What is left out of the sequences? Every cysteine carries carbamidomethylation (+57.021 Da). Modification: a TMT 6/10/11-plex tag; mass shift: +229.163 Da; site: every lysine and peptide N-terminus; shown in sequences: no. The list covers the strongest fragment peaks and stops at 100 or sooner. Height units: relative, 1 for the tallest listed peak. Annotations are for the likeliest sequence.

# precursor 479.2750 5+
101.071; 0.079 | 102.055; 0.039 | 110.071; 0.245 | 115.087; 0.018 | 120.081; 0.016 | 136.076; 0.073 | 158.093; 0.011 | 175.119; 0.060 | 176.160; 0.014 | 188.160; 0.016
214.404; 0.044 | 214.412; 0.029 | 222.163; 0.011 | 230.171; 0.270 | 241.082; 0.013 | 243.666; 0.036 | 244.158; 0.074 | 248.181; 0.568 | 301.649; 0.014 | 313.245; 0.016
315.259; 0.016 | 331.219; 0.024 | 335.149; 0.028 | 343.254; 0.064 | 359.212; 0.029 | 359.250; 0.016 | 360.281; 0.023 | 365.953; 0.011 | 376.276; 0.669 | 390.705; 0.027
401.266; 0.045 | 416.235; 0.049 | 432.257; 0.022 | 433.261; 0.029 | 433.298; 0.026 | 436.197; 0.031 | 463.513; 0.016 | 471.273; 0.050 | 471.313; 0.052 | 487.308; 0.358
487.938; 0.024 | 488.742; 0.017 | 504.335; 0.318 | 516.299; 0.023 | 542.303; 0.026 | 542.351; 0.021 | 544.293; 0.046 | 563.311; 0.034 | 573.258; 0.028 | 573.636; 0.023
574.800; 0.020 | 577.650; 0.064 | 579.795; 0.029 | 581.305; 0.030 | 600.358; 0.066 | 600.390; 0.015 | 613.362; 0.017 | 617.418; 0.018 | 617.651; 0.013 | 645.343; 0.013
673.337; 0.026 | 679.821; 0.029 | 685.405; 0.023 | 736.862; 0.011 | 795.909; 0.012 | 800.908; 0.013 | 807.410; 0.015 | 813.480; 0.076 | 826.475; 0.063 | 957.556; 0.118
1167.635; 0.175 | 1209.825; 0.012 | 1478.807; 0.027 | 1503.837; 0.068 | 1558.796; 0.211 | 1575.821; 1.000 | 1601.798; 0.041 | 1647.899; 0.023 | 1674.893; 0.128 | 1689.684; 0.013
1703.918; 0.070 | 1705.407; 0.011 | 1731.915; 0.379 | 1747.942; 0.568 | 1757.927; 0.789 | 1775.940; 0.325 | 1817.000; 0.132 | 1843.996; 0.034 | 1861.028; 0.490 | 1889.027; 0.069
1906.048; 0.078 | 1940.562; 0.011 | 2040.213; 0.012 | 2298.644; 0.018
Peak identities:
| m/z | ion |
|---|---|
| 376.28 | y1 |
| 504.34 | y2 |
| 617.42 | y3 |
| 613.36 | y8^2 |
| 343.25 | b1 |
| 471.31 | b2 |
| 600.36 | b3 |
| 813.48 | b5 |
| 471.27 | b6^2 |
| 1167.64 | b8 |
| 1575.82 | b11 |
| 1674.89 | b12 |
| 1775.94 | b13 |
| 1889.03 | b14 |
| 359.25 | y1-NH3 |
| 487.31 | y2-NH3 |
| 244.16 | y2-NH3^2 |
| 600.39 | y3-NH3 |
| 1558.80 | b11-NH3 |
| 1757.93 | b13-H2O |
| 315.26 | a1 |
| 1747.94 | a13 |
| 1861.03 | a14 |
| 101.07 | imm Q |
| 102.06 | imm E |
| 110.07 | imm H |
| 230.17 | intact tag |
Peptide matches:
1. LQEGRQPEHRDVTLQK | 99%
Formula: C97[13C]8H176N30[15N]2O31
Theoretical neutral mass: 2391.3388 Da
Mass error: -0.1 ppm
Explained intensity: 68%
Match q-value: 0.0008
Taxon: Homo sapiens
Order taken from the database: G4-R5, P7-E8, H9-D11

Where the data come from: The sample under study is from Homo sapiens. Experimental condition: material: esophageal biopsy; multiplexed: Barrett's esophagus, paired adjacent normal and non-Barrett's control biopsies. Digest: trypsin. Acquired on Q Exactive HF-X. Charge deconvolution was applied to those fragments whose charge was readable.